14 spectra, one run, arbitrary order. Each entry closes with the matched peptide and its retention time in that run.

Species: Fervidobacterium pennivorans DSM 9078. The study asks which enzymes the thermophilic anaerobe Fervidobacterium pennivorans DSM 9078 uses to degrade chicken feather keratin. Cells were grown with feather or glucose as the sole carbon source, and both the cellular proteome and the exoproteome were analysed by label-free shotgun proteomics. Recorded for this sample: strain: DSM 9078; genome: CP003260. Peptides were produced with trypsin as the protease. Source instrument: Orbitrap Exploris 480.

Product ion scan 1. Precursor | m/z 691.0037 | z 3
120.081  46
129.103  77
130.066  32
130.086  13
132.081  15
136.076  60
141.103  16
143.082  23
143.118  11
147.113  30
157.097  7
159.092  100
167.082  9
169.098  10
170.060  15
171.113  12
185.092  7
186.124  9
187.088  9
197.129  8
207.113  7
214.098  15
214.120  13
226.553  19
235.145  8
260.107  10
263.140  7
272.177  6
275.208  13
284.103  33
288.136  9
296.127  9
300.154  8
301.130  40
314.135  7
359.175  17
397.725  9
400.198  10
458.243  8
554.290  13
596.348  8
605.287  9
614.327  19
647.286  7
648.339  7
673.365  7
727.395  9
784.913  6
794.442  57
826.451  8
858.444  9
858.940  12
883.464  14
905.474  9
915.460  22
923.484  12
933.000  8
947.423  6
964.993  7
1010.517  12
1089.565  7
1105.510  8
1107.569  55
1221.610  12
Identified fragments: 129.103 -> y(1)-H2O; 130.086 -> y(1)-NH3; 136.076 -> Imm-Y; 147.113 -> y(1); 157.097 -> PS-CO internal; 159.092 -> Imm-W; 167.082 -> PS-H2O internal; 185.092 -> PS internal; 186.124 -> NV-CO internal; 214.120 -> NV internal; 235.145 -> VY-CO internal; 263.140 -> VY internal; 275.208 -> y(2); 284.103 -> b(2)-NH3; 288.136 -> TW internal; 296.127 -> PSE-H2O internal; 301.130 -> b(2); 314.135 -> PSE internal; 397.725 -> y(7)^2; 400.198 -> b(3); 554.290 -> y(10)^2; 647.286 -> b(5)-NH3; 648.339 -> PTGYTK internal; 794.442 -> y(7); 905.474 -> y(8)-H2O; 923.484 -> y(8); 1010.517 -> y(9); 1089.565 -> y(10)-H2O; 1107.569 -> y(10); 1221.610 -> y(11)
Best match: WNVYTWNPSEPTGYTKK (very strong, 99%)
Eluted at 64.7 min

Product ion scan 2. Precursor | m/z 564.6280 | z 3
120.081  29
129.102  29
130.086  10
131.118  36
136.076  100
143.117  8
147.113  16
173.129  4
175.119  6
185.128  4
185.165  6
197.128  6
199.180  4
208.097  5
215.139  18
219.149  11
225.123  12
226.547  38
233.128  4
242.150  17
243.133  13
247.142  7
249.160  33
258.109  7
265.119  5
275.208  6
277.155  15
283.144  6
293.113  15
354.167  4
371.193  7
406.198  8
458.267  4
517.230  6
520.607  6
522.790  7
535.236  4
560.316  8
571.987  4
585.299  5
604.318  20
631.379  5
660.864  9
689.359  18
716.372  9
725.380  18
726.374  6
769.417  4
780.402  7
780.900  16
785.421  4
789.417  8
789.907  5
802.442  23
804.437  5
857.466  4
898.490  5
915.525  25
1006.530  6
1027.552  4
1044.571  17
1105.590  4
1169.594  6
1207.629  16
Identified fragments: 120.081 -> Imm-F; 129.102 -> y(1)-H2O; 130.086 -> y(1)-NH3; 136.076 -> Imm-Y; 147.113 -> y(1); 249.160 -> a(2); 275.208 -> y(2); 277.155 -> b(2); 585.299 -> y(9)^2; 631.379 -> y(5); 1006.530 -> y(8); 1105.590 -> y(9)-CH4SO; 1169.594 -> y(9)
Best match: YLVFYDM(ox)INEIKK (very strong, 99%)
Likely co-fragmented peptide: LQELYELIERQEK [z=3] - 242.150 -> b(2); 371.193 -> b(3); 560.316 -> y(4); 689.359 -> y(5); 802.442 -> y(6); 915.525 -> y(7); 1044.571 -> y(8); 1207.629 -> y(9)
Eluted at 69.7 min

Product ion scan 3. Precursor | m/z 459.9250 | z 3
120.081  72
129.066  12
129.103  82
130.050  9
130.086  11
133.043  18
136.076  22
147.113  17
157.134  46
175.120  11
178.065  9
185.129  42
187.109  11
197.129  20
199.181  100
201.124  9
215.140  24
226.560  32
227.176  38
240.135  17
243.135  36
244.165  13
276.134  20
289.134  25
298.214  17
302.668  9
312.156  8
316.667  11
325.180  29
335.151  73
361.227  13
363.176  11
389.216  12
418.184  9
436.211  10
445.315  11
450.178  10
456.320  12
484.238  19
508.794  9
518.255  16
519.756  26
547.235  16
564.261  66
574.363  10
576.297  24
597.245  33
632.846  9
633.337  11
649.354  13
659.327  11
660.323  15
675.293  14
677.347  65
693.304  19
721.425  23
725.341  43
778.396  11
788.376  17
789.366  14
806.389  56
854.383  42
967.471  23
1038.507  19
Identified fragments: 120.081 -> Imm-F; 133.043 -> Imm-C(cam); 175.120 -> y(1); 199.181 -> a(2); 227.176 -> b(2); 298.214 -> LLA internal; 335.151 -> y(2); 363.176 -> y(5)^2; 450.178 -> y(3); 484.238 -> y(7)^2; 519.756 -> y(8)^2; 576.297 -> y(9)^2; 597.245 -> y(4); 632.846 -> y(10)^2; 725.341 -> y(5); 854.383 -> y(6); 967.471 -> y(7); 1038.507 -> y(8)
Best match: LLLALEKFDC(cam)R (very strong, 99%)
Eluted at 68.5 min

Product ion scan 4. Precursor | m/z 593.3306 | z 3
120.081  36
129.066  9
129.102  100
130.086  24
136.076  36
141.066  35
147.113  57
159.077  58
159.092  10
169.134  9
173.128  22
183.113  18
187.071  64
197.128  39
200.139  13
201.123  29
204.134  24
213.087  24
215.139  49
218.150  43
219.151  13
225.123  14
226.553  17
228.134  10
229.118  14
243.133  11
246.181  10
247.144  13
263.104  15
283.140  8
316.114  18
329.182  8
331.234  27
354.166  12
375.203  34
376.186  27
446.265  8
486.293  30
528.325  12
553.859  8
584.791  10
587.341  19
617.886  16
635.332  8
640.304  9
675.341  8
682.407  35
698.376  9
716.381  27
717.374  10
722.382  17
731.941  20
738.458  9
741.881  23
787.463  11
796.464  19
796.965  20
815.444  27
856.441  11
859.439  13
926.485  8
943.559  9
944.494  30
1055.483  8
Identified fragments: 129.102 -> y(1)-H2O; 130.086 -> y(1)-NH3; 147.113 -> y(1); 159.077 -> a(2); 187.071 -> b(2); 246.181 -> y(2); 283.140 -> PAN internal; 316.114 -> b(3); 553.859 -> y(10)^2; 617.886 -> y(11)^2; 682.407 -> y(12)^2; 731.941 -> y(13)^2; 738.458 -> y(7); 787.463 -> y(14)-H2O^2; 796.464 -> y(14)^2; 796.965 -> y(14)^2 M+1
Best match: GEEVEQVIRPLPANVK (very strong, 99%)
Eluted at 52.0 min

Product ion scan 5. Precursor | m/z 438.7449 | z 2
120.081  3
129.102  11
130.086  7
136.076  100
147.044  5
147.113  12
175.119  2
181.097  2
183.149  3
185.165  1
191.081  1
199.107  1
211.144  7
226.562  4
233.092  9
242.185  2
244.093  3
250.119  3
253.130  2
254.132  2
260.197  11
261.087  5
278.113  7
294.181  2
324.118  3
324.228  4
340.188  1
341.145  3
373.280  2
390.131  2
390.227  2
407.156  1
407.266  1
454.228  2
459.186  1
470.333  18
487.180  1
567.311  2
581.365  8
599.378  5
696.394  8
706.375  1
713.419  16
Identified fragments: 129.102 -> y(1)-H2O; 130.086 -> y(1)-NH3; 136.076 -> Imm-Y; 147.113 -> y(1); 183.149 -> PL-CO internal; 211.144 -> PL internal; 242.185 -> y(2)-H2O; 244.093 -> NE internal; 250.119 -> a(2); 260.197 -> y(2); 261.087 -> b(2)-NH3; 278.113 -> b(2); 324.228 -> PLL internal; 340.188 -> EPL internal; 341.145 -> NEP internal; 373.280 -> y(3); 390.131 -> b(3)-NH3; 407.156 -> b(3); 454.228 -> NEPL internal; 470.333 -> y(4); 487.180 -> b(4)-NH3; 581.365 -> y(5)-H2O; 599.378 -> y(5); 696.394 -> y(6)-NH3; 713.419 -> y(6)
Best match: YNEPLLK (very strong, 99%)
Eluted at 36.2 min

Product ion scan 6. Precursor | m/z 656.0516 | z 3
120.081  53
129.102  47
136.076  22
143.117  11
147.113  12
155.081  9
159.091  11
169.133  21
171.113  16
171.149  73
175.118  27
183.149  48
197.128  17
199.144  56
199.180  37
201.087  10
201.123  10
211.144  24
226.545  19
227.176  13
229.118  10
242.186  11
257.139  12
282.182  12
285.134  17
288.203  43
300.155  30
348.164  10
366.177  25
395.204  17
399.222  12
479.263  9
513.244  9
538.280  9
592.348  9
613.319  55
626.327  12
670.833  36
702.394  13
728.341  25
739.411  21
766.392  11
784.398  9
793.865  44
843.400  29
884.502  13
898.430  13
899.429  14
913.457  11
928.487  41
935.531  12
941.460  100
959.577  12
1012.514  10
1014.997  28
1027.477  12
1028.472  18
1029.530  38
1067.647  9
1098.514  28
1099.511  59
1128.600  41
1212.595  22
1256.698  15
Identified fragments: 159.091 -> Imm-W; 171.149 -> a(2); 175.118 -> y(1); 199.144 -> b(2); 288.203 -> y(2); 300.155 -> VAE internal; 399.222 -> VVAE internal; 702.394 -> y(5); 884.502 -> y(15)^2; 928.487 -> y(7); 1012.514 -> y(8)-NH3; 1029.530 -> y(8); 1128.600 -> y(9); 1256.698 -> y(10)
Best match: VVVAEVLKVTPEWLDIR (very strong, 99%)
Eluted at 94.7 min

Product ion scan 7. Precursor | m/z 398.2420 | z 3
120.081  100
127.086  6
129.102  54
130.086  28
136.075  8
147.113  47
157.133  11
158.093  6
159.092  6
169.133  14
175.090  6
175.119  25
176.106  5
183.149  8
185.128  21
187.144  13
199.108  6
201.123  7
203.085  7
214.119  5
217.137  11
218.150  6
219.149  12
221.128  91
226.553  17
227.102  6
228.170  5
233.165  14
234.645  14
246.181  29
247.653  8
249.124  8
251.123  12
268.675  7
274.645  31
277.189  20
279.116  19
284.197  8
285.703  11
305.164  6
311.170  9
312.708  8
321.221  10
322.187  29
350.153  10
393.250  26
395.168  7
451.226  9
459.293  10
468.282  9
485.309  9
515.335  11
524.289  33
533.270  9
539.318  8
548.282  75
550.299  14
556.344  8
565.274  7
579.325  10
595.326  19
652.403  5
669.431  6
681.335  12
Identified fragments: 120.081 -> Imm-F; 129.102 -> b(2)^2; 130.086 -> y(1)-NH3; 147.113 -> y(1); 228.170 -> y(2)-H2O; 234.645 -> b(4)-NH3^2; 246.181 -> y(2); 350.153 -> AMF internal; 393.250 -> y(3); 468.282 -> b(4)-NH3; 485.309 -> b(4); 524.289 -> y(4); 595.326 -> y(5); 652.403 -> b(6)-NH3; 669.431 -> b(6)
Best match: KKLDLAMFVK (very strong, 99%)
Eluted at 50.1 min

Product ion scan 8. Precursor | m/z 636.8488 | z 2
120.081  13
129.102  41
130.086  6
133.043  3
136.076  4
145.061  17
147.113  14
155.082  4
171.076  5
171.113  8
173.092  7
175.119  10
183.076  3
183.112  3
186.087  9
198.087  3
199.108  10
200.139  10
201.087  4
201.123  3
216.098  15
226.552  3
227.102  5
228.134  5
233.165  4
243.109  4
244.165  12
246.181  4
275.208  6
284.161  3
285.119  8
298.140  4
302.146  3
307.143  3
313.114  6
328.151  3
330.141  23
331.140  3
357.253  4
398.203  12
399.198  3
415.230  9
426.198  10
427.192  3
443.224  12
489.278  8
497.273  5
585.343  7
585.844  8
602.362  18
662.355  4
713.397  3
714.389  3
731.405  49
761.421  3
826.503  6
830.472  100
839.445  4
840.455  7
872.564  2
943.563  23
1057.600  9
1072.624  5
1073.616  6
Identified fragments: 145.061 -> b(2); 175.119 -> y(1); 183.112 -> TV-H2O internal; 186.087 -> AN internal; 198.087 -> b(3)-H2O; 200.139 -> NI-CO internal; 201.123 -> TV internal; 216.098 -> b(3); 228.134 -> NI internal; 243.109 -> GAN internal; 302.146 -> a(4); 313.114 -> b(4)-NH3; 330.141 -> b(4); 415.230 -> a(5); 426.198 -> b(5)-NH3; 443.224 -> b(5); 489.278 -> y(4); 602.362 -> y(5); 713.397 -> y(6)-H2O; 731.405 -> y(6); 830.472 -> y(7); 943.563 -> y(8); 1057.600 -> y(9)
Best match: SGANIVEINTVR (very strong, 99%)
Eluted at 48.0 min

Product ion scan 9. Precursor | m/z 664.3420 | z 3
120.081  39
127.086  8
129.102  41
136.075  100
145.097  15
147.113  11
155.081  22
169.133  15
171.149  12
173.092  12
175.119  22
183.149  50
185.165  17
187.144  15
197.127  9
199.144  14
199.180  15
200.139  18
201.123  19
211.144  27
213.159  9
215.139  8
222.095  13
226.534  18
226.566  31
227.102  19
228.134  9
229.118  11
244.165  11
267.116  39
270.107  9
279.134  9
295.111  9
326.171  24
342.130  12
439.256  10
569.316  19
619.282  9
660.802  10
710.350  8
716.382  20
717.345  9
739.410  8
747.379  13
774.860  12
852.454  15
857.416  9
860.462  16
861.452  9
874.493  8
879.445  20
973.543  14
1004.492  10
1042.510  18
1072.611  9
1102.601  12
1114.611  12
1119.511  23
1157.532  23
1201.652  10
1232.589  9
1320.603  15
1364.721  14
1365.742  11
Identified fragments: 136.075 -> Imm-Y; 145.097 -> a(2); 155.081 -> b(2)-H2O; 173.092 -> b(2); 175.119 -> y(1); 270.107 -> b(3)-H2O; 342.130 -> DPE internal; 619.282 -> y(4); 739.410 -> y(11)^2; 747.379 -> y(5); 852.454 -> y(13)^2; 860.462 -> y(6); 973.543 -> y(7); 1072.611 -> y(8); 1201.652 -> y(9); 1364.721 -> y(10)
Best match: ATDPEIYEVLLKEWER (very strong, 99%)
Eluted at 96.0 min

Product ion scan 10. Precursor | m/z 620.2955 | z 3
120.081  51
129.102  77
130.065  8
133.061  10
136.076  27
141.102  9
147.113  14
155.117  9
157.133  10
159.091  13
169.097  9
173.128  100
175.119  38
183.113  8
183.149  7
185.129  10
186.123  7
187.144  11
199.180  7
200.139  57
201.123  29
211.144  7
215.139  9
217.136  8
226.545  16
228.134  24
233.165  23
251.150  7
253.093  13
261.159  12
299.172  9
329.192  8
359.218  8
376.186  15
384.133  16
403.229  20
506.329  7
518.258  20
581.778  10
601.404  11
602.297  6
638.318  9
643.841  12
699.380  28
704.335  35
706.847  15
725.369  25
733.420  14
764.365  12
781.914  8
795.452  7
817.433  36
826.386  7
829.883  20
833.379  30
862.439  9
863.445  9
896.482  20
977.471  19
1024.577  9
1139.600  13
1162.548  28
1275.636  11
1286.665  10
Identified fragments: 159.091 -> Imm-W; 173.128 -> a(2); 175.119 -> y(1); 183.113 -> b(2)-H2O; 201.123 -> b(2); 384.133 -> MDH internal; 403.229 -> y(3); 518.258 -> y(4); 581.778 -> y(10)^2; 638.318 -> y(11)^2; 704.335 -> y(5); 706.847 -> y(12)^2; 764.365 -> y(13)^2; 829.883 -> y(14)^2; 833.379 -> y(6); 1162.548 -> y(10); 1275.636 -> y(11)
Best match: SLMDHLGSGKEWDLDR (very strong, 99%)
Likely co-fragmented peptide: NIAIYFDKYSEITKR [z=3] - 228.134 -> b(2); 299.172 -> b(3); 733.420 -> y(6); 896.482 -> y(7); 1024.577 -> y(8); 1139.600 -> y(9); 1286.665 -> y(10)
Eluted at 62.4 min

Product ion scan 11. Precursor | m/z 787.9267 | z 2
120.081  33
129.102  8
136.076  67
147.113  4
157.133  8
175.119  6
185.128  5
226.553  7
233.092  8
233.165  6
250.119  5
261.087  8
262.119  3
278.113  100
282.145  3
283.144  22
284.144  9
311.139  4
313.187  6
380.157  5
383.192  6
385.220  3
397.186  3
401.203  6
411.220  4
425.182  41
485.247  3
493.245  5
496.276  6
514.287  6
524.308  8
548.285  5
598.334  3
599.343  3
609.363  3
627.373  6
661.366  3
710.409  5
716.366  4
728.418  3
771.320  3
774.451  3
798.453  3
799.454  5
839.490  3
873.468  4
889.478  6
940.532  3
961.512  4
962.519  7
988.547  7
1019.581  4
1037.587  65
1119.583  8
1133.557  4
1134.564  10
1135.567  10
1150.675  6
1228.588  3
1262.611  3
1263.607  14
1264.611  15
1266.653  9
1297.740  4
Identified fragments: 120.081 -> Imm-F; 129.102 -> y(1)-H2O; 136.076 -> Imm-Y; 147.113 -> y(1); 250.119 -> a(2); 261.087 -> b(2)-NH3; 262.119 -> NF internal; 278.113 -> b(2); 397.186 -> a(3); 401.203 -> PTTT internal; 411.220 -> y(3); 425.182 -> b(3); 514.287 -> PTTTI internal; 524.308 -> y(4); 627.373 -> PTTTIL internal; 839.490 -> y(7); 940.532 -> y(8); 1019.581 -> y(9)-H2O; 1037.587 -> y(9); 1150.675 -> y(10); 1297.740 -> y(11)
Best match: YNFIPTTTILTYK (very strong, 99%)
Likely co-fragmented peptide: YFEGDYTVIYFR [z=2] - 175.119 -> y(1); 311.139 -> b(2); 485.247 -> y(3); 598.334 -> y(4); 798.453 -> y(6); 961.512 -> y(7); 1133.557 -> y(9); 1262.611 -> y(10)
Eluted at 86.0 min

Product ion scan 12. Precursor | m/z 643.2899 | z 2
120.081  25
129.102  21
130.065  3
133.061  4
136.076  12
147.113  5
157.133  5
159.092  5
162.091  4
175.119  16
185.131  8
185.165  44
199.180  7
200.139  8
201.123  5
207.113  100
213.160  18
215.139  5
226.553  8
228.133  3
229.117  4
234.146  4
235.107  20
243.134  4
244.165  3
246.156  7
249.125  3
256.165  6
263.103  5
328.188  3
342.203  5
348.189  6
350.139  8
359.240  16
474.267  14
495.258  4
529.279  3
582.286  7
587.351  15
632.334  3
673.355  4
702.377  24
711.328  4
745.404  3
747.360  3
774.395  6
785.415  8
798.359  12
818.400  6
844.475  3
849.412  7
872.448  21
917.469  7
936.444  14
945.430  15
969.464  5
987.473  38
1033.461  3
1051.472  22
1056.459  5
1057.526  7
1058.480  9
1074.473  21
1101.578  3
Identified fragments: 120.081 -> Imm-F; 175.119 -> y(1); 201.123 -> DL-CO internal; 207.113 -> a(2); 229.117 -> DL internal; 235.107 -> b(2); 246.156 -> y(2); 263.103 -> FD internal; 359.240 -> y(3); 474.267 -> y(4); 587.351 -> y(5); 702.377 -> y(6); 785.415 -> y(7)-CH4SO; 849.412 -> y(7); 872.448 -> y(8)-CH4SO; 936.444 -> y(8); 987.473 -> y(9)-CH4SO; 1033.461 -> y(9)-H2O; 1051.472 -> y(9)
Best match: SFDSM(ox)DLDLAR (very strong, 99%)
Likely co-fragmented peptide: VIEFSESFNSK [z=2] - 147.113 -> y(1); 213.160 -> b(2); 234.146 -> y(2); 342.203 -> b(3); 348.189 -> y(3); 495.258 -> y(4); 582.286 -> y(5); 711.328 -> y(6); 798.359 -> y(7); 945.430 -> y(8); 1074.473 -> y(9)
Eluted at 58.0 min

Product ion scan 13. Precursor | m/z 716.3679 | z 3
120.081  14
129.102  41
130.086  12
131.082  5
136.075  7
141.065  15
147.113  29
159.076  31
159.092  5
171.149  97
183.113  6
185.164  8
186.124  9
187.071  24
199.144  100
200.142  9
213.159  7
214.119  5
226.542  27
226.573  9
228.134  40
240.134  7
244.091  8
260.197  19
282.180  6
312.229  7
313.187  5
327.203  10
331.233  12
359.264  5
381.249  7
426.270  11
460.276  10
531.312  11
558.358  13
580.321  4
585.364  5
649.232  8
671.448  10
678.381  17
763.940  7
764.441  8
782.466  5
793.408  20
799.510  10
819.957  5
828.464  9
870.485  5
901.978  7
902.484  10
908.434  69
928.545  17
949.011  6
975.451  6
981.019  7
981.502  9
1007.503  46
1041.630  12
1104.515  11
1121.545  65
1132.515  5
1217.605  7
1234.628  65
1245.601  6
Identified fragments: 129.102 -> y(1)-H2O; 130.086 -> y(1)-NH3; 147.113 -> y(1); 159.076 -> a(2); 187.071 -> b(2); 244.091 -> b(3); 260.197 -> y(2); 313.187 -> QLA internal; 359.264 -> y(3); 558.358 -> y(5); 585.364 -> y(10)^2; 671.448 -> y(6); 763.940 -> y(13)^2; 764.441 -> y(13)^2 M+1; 799.510 -> y(7); 819.957 -> y(14)-NH3^2; 828.464 -> y(14)^2; 901.978 -> y(15)^2; 902.484 -> y(15)^2 M+1; 928.545 -> y(8); 949.011 -> y(17)-CH4SO^2; 981.019 -> y(17)^2; 1041.630 -> y(9)
Best match: GEGTM(ox)EDIEKLEQLAQVIK (very strong, 99%)
Likely co-fragmented peptide: VVLNVDDFAEALK [z=2] - 199.144 -> b(2); 312.229 -> b(3); 331.233 -> y(3); 426.270 -> b(4); 460.276 -> y(4); 531.312 -> y(5); 678.381 -> y(6); 793.408 -> y(7); 908.434 -> y(8); 1007.503 -> y(9); 1121.545 -> y(10); 1234.628 -> y(11)
Eluted at 89.9 min

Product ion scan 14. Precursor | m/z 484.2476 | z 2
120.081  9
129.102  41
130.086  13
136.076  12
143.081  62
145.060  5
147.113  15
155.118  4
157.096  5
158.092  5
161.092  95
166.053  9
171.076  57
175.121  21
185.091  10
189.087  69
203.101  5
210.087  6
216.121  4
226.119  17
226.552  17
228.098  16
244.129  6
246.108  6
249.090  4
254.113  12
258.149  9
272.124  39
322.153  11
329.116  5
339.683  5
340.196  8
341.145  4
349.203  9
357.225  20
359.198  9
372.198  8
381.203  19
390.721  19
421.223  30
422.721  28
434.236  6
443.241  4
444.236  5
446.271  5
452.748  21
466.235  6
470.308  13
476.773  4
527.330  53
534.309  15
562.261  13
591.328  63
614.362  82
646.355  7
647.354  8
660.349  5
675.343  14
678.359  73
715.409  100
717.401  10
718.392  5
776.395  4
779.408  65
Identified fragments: 145.060 -> SG internal; 158.092 -> y(1)-NH3; 161.092 -> a(2); 171.076 -> b(2)-H2O; 175.121 -> y(1); 185.091 -> TT-H2O internal; 189.087 -> b(2); 203.101 -> TT internal; 228.098 -> TSG-H2O internal; 246.108 -> TSG internal; 272.124 -> b(3)-H2O; 322.153 -> y(2); 339.683 -> y(6)^2; 357.225 -> y(3)-CH4SO; 381.203 -> y(7)-H2O^2; 421.223 -> y(3); 470.308 -> y(4)-CH4SO; 527.330 -> y(5)-CH4SO; 534.309 -> y(4); 591.328 -> y(5); 614.362 -> y(6)-CH4SO; 660.349 -> y(6)-H2O; 678.359 -> y(6); 715.409 -> y(7)-CH4SO; 779.408 -> y(7)
Best match: STTSGLVM(ox)R (very strong, 99%)
Eluted at 20.5 min